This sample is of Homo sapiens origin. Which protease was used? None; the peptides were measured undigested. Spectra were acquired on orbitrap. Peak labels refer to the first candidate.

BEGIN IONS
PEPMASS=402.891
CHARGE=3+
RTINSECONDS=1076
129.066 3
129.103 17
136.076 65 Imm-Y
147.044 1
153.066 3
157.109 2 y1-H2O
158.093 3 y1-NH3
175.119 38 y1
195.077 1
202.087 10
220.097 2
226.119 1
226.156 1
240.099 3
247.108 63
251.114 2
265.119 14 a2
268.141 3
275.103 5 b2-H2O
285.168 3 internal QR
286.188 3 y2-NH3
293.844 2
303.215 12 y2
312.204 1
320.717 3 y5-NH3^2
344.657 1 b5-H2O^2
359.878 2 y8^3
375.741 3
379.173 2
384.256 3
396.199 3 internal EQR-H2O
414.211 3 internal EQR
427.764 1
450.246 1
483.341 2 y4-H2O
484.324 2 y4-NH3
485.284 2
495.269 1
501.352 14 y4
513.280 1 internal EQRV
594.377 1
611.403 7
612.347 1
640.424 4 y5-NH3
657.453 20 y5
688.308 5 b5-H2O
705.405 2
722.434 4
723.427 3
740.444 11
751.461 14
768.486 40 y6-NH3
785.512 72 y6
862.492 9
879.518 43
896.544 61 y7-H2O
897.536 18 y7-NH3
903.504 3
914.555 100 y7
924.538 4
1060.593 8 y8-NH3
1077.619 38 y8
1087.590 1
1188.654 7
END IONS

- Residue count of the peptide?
  The peptide has 9 residues.

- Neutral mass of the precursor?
  In daltons, 1205.651, from (m/z − 1.00728) × 3.

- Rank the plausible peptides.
  #1 EYEQRVVKR (0.99)